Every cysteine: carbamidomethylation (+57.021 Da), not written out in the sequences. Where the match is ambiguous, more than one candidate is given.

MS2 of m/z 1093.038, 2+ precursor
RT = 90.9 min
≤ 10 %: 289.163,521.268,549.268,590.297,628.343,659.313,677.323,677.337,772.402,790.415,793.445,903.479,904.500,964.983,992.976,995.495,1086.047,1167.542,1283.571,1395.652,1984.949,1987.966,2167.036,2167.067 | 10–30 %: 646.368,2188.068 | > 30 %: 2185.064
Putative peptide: SIGAGYQILN(deam)GDSDFPFLNR
Chance of being right: 98%
Bonds covered: 10 of 19 | Neutral mass: 2184.061 Da
Identified fragments:
2185.064 → prec
646.368 → y5
1984.949 → y18
790.415 → b8
992.976 → y18^2+
1395.652 → y12
659.313 → b7-18
903.479 → b9
549.268 → b6
995.495 → y8
772.402 → b8-18
1167.542 → y10
793.445 → y6
677.323 → b7
289.163 → y2

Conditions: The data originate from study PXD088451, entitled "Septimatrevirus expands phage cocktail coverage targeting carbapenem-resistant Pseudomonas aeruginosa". Enzymatic digestion was performed using trypsin. These spectra were measured on timsTOF HT.